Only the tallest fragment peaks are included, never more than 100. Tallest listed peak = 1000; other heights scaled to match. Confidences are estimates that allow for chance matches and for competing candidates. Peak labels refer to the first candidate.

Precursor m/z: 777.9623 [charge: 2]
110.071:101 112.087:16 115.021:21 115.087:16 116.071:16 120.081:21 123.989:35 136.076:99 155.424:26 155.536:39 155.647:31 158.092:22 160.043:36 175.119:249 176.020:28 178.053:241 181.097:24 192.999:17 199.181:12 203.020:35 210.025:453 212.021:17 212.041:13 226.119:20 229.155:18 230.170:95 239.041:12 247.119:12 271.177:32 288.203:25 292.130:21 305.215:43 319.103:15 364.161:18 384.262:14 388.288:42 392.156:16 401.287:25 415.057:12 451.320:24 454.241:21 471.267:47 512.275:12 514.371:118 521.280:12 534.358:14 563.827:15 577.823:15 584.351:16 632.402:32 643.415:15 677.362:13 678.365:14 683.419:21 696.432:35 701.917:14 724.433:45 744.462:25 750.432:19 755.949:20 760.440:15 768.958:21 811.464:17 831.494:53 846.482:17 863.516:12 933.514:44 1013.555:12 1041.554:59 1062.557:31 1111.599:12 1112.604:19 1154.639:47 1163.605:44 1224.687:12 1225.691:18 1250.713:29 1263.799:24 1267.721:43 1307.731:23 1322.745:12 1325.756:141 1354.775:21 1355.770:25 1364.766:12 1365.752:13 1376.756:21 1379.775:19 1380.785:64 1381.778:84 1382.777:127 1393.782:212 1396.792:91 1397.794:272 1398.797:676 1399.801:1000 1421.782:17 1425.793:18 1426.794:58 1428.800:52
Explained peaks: 175.119 [y1] | 288.203 [y2] | 401.287 [y3] | 514.371 [y4] | 643.415 [y5] | 744.462 [y6] | 831.494 [y7] | 1263.799 [y8] | 632.402 [y8^2+] | 696.432 [y9^2+] | 292.130 [b2] | 724.433 [b3] | 811.464 [b4] | 1041.554 [b6] | 521.280 [b6^2+] | 1154.639 [b7] | 577.823 [b7^2+] | 1267.721 [b8] | 158.092 [y1-NH3] | 271.177 [y2-NH3] | 384.262 [y3-NH3] | 512.275 [b6-H2O^2+] | 1013.555 [a6] | 768.958 [p-H2O^2+] | 112.087 [imm R-NH3] | 136.076 [imm Y] | 305.215 [whole tag]
Candidate sequences:
1. YQK[+304.2071]STELLIR (confidence 99%)
Mods: a TMTpro tag on K3
Calculated mass: 1553.9102 Da
Cleavages seen: 9 of 9
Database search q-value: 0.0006

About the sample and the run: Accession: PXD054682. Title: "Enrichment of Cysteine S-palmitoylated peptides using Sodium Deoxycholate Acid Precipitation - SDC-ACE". The study covers Acyrthosiphon pisum and Mus musculus. The peptides result from digestion with trypsin. Fragmentation used: HCD.